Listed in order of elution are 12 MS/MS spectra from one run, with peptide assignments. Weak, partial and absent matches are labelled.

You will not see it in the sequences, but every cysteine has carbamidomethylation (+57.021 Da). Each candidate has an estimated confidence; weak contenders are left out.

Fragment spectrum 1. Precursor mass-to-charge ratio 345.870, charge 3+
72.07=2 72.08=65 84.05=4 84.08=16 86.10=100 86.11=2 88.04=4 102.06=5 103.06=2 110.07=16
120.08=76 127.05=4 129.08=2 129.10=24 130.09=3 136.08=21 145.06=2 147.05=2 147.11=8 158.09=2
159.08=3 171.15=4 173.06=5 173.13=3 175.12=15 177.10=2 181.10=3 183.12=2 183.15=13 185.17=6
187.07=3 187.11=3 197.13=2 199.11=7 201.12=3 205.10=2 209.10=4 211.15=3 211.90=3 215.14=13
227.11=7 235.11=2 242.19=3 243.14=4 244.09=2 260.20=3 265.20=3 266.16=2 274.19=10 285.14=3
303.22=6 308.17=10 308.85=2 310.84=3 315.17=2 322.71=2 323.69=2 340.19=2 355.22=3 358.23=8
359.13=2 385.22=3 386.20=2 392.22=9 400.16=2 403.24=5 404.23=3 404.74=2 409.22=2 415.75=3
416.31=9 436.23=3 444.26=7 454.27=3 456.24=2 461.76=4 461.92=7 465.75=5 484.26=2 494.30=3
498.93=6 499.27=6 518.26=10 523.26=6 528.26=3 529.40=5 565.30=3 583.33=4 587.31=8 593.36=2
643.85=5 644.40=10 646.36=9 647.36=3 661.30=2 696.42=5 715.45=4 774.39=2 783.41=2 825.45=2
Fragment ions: 147.11 = y1, 355.22 = y3, 484.26 = y4, 583.33 = y5, 696.42 = y6, 825.45 = y7, 461.76 = y8^2, 308.17 = y8^3, 211.15 = b2, 340.19 = b3, 129.10 = y1-H2O, 130.09 = y1-NH3, 201.12 = y2-NH3, 404.23 = y7-H2O^2, 183.15 = a2, 72.08 = imm V, 84.05 = imm E-H2O, 84.08 = imm K-NH3, 86.10 = imm L/I, 102.06 = imm E, 110.07 = imm H
Sequence: LPELVEHAK 85%

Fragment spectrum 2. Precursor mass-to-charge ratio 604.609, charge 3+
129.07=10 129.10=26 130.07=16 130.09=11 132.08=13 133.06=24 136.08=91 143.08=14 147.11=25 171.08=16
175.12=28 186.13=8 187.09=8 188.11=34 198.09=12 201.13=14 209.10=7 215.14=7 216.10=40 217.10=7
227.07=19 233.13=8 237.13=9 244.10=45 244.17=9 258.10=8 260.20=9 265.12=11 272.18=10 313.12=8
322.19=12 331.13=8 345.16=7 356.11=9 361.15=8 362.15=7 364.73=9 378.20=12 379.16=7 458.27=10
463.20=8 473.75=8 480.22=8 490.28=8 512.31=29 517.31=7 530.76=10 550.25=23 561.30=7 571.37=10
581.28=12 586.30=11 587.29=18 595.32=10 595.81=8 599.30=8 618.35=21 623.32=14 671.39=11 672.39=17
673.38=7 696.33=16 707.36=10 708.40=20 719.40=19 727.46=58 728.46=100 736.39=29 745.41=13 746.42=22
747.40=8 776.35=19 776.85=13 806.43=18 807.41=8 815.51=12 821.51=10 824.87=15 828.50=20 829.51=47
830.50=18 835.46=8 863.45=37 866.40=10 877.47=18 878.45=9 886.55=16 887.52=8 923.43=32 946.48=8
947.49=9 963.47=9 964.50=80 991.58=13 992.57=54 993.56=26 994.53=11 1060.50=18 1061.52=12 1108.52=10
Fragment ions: 175.12 = y1, 581.28 = y4, 866.40 = y7, 923.43 = y8, 1060.50 = y9, 530.76 = y9^2, 587.29 = y10^2, 696.33 = y12^2, 776.35 = y13^2, 824.87 = y14^2, 550.25 = y14^3, 233.13 = a2, 136.08 = imm Y
Sequence: YPCMSLHGGIDQYDR 90%

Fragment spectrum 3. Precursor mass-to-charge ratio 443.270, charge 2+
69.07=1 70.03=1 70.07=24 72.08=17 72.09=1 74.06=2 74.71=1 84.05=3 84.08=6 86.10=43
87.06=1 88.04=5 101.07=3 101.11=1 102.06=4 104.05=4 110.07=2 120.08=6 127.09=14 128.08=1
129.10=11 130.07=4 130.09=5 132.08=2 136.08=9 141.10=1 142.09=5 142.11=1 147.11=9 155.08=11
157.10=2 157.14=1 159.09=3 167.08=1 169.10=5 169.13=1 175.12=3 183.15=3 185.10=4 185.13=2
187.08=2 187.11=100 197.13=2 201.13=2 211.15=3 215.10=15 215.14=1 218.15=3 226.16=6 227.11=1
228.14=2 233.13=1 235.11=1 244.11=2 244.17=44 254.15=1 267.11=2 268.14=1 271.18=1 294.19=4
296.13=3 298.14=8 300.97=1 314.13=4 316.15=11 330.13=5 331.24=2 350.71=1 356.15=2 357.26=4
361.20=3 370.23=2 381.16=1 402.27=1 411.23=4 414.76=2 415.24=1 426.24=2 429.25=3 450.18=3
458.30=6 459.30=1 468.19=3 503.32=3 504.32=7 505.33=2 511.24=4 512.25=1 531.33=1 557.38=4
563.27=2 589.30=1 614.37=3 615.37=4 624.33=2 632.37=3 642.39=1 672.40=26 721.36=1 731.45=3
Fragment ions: 147.11 = y1, 294.19 = y2, 504.32 = y4, 632.37 = y5, 731.45 = y6, 414.76 = y7^2, 155.08 = b2, 254.15 = b3, 129.10 = y1-H2O, 130.09 = y1-NH3, 615.37 = y5-NH3, 127.09 = a2, 226.16 = a3, 70.07 = imm P, 72.08 = imm V, 84.05 = imm Q-NH3, 84.08 = imm K-NH3, 86.10 = imm L/I, 101.07 = imm Q, 101.11 = imm K, 120.08 = imm F
Sequence: GPVQPLFK 55%

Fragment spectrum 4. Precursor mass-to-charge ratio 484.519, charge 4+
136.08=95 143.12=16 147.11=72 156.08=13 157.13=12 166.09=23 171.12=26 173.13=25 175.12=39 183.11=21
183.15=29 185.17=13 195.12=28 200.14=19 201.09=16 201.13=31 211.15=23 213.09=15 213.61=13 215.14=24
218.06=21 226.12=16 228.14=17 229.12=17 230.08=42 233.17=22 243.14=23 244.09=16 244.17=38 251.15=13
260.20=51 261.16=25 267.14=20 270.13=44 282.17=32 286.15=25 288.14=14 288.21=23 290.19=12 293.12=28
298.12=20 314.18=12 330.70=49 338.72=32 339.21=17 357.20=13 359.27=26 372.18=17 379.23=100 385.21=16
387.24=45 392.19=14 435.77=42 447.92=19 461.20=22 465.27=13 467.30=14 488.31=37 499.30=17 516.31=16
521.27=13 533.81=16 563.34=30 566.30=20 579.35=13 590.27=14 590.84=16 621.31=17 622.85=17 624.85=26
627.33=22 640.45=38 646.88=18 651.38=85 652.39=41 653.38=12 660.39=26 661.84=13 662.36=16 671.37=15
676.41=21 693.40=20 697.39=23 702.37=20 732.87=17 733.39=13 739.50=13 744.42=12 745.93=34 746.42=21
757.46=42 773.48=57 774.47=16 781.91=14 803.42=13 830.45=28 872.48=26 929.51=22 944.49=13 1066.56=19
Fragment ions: 175.12 = y1, 288.21 = y2, 693.40 = y5, 830.45 = y6, 929.51 = y7, 465.27 = y7^2, 533.81 = y8^2, 646.88 = y10^2, 745.93 = y12^2, 171.12 = b2, 143.12 = a2, 136.08 = imm Y
Sequence: IGCNPTILHVHELYIR 85%

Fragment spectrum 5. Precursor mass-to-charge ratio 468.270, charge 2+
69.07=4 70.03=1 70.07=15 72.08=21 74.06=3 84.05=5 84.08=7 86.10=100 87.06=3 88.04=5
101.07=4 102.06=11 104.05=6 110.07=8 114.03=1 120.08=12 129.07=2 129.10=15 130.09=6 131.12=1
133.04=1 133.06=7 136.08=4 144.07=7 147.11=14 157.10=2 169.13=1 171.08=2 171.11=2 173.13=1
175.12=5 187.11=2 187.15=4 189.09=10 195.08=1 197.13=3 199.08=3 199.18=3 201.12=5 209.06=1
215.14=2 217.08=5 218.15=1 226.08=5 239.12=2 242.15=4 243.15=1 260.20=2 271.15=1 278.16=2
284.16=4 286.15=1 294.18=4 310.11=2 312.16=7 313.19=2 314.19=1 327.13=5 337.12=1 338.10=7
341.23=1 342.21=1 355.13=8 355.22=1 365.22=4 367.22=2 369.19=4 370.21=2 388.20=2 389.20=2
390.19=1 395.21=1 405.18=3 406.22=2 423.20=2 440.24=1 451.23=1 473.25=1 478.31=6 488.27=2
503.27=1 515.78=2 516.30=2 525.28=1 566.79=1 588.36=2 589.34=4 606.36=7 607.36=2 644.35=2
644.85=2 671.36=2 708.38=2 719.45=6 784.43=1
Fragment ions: 147.11 = y1, 294.18 = y2, 365.22 = y3, 478.31 = y4, 606.36 = y5, 719.45 = y6, 217.08 = b2, 129.10 = y1-H2O, 130.09 = y1-NH3, 589.34 = y5-NH3, 199.08 = b2-H2O, 312.16 = b3-H2O, 88.04 = a1, 189.09 = a2, 187.15 = internal TI-CO, 197.13 = internal TI-H2O, 215.14 = internal TI, 242.15 = internal IQ, 74.06 = imm T, 84.05 = imm Q-NH3, 84.08 = imm K-NH3, 86.10 = imm L/I, 101.07 = imm Q, 120.08 = imm F
Sequence: DTIQLAFK 99%

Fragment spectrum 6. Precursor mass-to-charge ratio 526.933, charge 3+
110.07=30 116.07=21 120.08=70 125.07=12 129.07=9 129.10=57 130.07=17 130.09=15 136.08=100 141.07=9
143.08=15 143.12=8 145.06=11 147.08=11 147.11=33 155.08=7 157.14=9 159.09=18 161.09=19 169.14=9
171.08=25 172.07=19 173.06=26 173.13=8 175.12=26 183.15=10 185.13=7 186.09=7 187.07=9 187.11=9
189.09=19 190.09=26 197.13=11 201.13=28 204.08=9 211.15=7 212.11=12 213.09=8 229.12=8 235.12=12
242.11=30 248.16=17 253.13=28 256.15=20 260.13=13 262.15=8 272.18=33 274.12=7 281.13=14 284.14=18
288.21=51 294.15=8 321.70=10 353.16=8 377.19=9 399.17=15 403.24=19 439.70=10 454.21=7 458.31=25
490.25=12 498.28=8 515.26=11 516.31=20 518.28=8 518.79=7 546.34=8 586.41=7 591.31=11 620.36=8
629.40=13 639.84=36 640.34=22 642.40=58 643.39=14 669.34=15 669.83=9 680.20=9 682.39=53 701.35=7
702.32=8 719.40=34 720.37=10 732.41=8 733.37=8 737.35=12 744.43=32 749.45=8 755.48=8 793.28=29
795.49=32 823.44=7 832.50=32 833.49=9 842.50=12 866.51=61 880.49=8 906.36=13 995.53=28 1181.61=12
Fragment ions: 147.11 = y1, 248.16 = y2, 586.41 = y5, 749.45 = y6, 880.49 = y7, 995.53 = y8, 498.28 = y8^2, 1181.61 = y9, 591.31 = y9^2, 639.84 = y10^2, 173.06 = b2, 129.10 = y1-H2O, 130.09 = y1-NH3, 116.07 = y2-NH3^2, 145.06 = a2, 136.08 = imm Y, 159.09 = imm W
Sequence: DGQPWDMYKPLTK 98%

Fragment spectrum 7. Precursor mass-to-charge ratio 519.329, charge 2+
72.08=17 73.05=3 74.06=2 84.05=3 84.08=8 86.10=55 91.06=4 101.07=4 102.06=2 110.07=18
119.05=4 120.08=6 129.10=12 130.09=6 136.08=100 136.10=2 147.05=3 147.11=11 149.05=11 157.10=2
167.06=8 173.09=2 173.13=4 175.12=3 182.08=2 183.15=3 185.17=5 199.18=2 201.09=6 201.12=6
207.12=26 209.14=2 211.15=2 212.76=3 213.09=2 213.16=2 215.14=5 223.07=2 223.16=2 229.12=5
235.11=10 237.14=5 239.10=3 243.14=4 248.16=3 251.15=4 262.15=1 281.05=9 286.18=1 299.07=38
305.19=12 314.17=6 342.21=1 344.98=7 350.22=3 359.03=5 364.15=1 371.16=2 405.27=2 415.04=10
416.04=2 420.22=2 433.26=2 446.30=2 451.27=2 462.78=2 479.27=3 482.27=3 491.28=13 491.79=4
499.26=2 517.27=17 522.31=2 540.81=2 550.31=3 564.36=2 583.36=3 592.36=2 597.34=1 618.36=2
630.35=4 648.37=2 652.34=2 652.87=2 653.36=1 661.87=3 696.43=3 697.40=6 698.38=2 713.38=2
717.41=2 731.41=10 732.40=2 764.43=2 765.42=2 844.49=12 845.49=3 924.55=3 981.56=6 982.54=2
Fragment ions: 147.11 = y1, 446.30 = y4, 583.36 = y5, 696.43 = y6, 405.27 = y7^2, 924.55 = y8, 462.78 = y8^2, 229.12 = b2, 342.21 = b3, 592.36 = b5, 129.10 = y1-H2O, 130.09 = y1-NH3, 215.14 = y4-NH3^2, 201.12 = a2, 451.27 = internal ILHS, 479.27 = internal DILH, 72.08 = imm V, 84.08 = imm K-NH3, 86.10 = imm L/I, 110.07 = imm H
Sequence: IDILHSIVK 60%

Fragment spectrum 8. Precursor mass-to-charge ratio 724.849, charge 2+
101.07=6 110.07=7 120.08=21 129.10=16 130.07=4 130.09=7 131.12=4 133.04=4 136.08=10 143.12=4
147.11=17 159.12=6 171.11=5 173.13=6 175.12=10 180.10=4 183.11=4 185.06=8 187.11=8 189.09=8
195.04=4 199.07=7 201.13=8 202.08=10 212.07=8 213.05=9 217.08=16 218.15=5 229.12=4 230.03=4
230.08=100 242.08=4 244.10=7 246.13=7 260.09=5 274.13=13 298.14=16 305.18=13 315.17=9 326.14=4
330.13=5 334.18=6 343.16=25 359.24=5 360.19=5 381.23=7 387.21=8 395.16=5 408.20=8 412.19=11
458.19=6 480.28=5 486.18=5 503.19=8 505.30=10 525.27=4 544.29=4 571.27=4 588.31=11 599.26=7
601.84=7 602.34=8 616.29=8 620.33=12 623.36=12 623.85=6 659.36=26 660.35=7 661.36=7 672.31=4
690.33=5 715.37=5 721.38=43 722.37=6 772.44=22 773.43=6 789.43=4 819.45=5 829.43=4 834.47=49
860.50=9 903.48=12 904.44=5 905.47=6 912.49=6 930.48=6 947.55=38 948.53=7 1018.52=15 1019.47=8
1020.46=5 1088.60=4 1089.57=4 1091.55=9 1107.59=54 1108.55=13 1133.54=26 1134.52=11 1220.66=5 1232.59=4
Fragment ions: 175.12 = y1, 359.24 = y3, 588.31 = y5, 659.36 = y6, 772.44 = y7, 903.48 = y8, 1018.52 = y9, 1133.54 = y10, 217.08 = b2, 199.07 = b2-H2O, 298.14 = b3-H2O, 189.09 = a2
Sequence: DTVDDMLANDIAR 99%

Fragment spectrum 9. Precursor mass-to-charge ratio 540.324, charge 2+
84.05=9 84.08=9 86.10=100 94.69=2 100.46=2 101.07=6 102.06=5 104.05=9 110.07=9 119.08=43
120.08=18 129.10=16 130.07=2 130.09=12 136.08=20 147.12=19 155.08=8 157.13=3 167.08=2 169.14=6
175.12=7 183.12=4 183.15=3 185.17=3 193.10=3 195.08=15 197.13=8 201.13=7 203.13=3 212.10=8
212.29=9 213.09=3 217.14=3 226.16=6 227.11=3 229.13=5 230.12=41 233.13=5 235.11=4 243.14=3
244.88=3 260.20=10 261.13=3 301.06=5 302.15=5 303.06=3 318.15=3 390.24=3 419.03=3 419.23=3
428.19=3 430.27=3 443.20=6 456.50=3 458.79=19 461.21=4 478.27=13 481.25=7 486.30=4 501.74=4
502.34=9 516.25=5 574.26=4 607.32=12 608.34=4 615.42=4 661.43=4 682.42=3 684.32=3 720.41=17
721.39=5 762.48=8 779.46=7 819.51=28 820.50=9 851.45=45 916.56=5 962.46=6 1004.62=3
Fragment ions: 175.12 = y1, 502.34 = y4, 615.42 = y5, 762.48 = y6, 819.51 = y7, 916.56 = y8, 458.79 = y8^2, 261.13 = b2, 233.13 = a2, 302.15 = internal PGF, 86.10 = imm L/I, 120.08 = imm F, 136.08 = imm Y
Sequence: YPGFLTILR 85%

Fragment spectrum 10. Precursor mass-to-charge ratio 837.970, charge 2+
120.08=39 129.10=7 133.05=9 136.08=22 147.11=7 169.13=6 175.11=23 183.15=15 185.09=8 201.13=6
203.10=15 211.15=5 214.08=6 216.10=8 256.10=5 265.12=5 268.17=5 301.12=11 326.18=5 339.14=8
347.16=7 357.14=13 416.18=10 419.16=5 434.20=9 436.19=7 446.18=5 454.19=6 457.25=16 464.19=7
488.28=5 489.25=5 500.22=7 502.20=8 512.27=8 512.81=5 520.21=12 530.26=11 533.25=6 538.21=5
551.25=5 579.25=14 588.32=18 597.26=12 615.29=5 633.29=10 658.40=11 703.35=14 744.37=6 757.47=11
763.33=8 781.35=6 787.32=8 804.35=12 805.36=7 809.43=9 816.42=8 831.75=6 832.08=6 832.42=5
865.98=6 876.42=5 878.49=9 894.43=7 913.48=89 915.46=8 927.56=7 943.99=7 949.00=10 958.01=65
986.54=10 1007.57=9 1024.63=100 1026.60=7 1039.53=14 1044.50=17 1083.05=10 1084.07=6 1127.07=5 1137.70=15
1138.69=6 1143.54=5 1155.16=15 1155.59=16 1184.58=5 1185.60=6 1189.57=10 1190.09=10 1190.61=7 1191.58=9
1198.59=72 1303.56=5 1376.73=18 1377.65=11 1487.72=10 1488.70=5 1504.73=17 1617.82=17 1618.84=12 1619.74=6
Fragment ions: 147.11 = y1, 488.28 = y4, 658.40 = y6, 757.47 = y7, 927.56 = y9, 1024.63 = y10, 512.81 = y10^2, 1137.70 = y11, 538.21 = b5, 805.36 = b8, 129.10 = y1-H2O, 1007.57 = y10-NH3, 256.10 = b3-H2O, 357.14 = b4-H2O, 520.21 = b5-H2O, 633.29 = b6-H2O, 136.08 = imm Y
Sequence: DGTTYLPGIVGLNNIK 99%

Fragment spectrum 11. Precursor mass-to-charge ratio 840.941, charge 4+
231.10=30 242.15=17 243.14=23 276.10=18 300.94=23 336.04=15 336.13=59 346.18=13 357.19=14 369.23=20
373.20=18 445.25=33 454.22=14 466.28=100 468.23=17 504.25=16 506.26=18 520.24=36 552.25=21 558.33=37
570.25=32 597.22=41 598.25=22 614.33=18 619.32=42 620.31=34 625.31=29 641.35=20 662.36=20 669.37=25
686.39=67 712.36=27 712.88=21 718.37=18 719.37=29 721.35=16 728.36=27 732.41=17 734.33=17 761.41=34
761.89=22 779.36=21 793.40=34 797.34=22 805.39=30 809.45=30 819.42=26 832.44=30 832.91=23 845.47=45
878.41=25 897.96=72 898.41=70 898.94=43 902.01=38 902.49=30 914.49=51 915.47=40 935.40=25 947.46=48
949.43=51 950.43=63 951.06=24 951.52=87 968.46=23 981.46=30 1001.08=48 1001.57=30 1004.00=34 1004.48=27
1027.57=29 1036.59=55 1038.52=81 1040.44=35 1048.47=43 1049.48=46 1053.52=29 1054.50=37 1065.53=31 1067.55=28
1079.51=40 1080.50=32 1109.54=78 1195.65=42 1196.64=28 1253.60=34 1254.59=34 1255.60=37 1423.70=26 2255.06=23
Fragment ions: 369.23 = y3, 466.28 = y4, 761.41 = y7, 832.44 = y8, 1079.51 = y10, 947.46 = y18^2, 1004.00 = y19^2, 1053.52 = y20^2, 346.18 = b3, 445.25 = b4, 558.33 = b5, 686.39 = b6, 1109.54 = y21-NH3^2, 669.37 = b6-NH3
Sequence: PTFVIQPQNTEVLVGESVTLECSATGHPPPR 90%

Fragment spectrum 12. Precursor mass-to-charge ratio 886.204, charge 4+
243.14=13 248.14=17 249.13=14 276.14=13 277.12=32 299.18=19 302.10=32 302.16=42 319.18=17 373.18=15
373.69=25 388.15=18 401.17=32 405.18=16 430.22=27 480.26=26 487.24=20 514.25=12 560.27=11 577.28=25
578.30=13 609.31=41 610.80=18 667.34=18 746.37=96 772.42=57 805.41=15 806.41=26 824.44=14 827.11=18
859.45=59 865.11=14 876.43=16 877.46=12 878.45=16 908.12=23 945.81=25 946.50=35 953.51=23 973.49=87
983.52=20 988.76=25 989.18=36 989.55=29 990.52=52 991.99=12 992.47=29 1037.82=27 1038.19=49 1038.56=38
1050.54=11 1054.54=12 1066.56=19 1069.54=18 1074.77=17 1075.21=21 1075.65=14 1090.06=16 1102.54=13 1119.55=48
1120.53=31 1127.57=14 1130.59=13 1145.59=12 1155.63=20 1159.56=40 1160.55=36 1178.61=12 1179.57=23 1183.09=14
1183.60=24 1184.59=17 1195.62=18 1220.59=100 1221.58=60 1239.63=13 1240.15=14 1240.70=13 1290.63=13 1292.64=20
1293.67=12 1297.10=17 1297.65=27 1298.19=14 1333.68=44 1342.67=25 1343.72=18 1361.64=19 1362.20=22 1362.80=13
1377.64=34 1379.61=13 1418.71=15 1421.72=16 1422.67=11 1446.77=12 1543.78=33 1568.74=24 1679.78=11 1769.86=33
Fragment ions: 480.26 = y4, 609.31 = y5, 746.37 = y6, 373.69 = y6^2, 859.45 = y7, 430.22 = y7^2, 1119.55 = y9, 560.27 = y9^2, 1220.59 = y10, 610.80 = y10^2, 1333.68 = y11, 667.34 = y11^2, 1446.77 = y12, 1543.78 = y13, 772.42 = y13^2, 1769.86 = y15, 1069.54 = y18^2, 1183.60 = y20^2, 1240.15 = y21^2, 827.11 = y21^3, 1297.65 = y22^2, 1362.20 = y23^2, 1418.71 = y24^2, 989.18 = y25^3, 1038.19 = y26^3, 302.16 = b3, 577.28 = b5, 487.24 = y8-NH3^2, 876.43 = y15-H2O^2, 1159.56 = b10-NH3, 299.18 = internal AVQ, 405.18 = internal QFE
Sequence: MAVQFELEDLN(deam)LRPDPEPLLTEMIHEAAYR 70%

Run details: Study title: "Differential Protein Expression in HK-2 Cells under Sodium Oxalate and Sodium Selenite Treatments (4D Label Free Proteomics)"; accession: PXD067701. The analysed material came from Homo sapiens. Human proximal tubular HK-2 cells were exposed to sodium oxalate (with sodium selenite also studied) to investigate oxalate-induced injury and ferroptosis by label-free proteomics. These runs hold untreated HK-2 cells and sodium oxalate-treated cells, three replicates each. Sample details: strain: HK-2; material: cells; treatment: sodium oxalate. Proteins were subjected to digestion with trypsin. Acquired on Q Exactive with HCD.